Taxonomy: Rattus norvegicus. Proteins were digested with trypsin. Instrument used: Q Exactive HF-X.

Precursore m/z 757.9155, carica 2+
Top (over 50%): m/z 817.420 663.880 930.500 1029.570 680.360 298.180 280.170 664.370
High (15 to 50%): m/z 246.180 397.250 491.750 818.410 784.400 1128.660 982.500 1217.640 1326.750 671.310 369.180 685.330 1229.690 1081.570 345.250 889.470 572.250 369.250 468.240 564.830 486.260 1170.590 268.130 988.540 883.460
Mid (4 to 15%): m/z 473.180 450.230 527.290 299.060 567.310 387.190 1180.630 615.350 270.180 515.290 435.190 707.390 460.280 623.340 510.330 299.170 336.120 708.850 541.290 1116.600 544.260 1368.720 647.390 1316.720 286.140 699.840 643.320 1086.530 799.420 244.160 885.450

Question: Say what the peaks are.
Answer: 246.180 y2+ +VK | 345.250 y3+ +V | 460.280 y4+ +D | 623.340 y5+ +Y | 680.360 y6+ +G | 817.420 y7+ +H | 930.500 y8+ +L | 1029.570 y9+ +V | 515.290 y9++ | 1128.660 y10+ +V | 564.830 y10++ | 1229.690 y11+ +T | 615.350 y11++ | 1326.750 y12+ +P | 663.880 y12++ | 707.390 y13++ +S | 286.140 b3+ +TSP | 387.190 b4+ +T | 486.260 b5+ +V | 1170.590 b11+ | 1368.720 b13+ +VV | 799.420 y7-H2O+ | 268.130 b3-H2O+ | 369.180 b4-H2O+ | 468.240 b5-H2O+ | 567.310 b6-H2O+ | 336.120 int(GYD) | 435.190 int(GYDV) | 473.180 int(HGYD) | 510.330 int(PTVVL) | 647.390 int(PTVVLH)

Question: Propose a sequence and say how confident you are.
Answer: TSPTVVLHGYDVVK (prob. 99%)

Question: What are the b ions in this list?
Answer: b3, b4, b5, b11 and b13.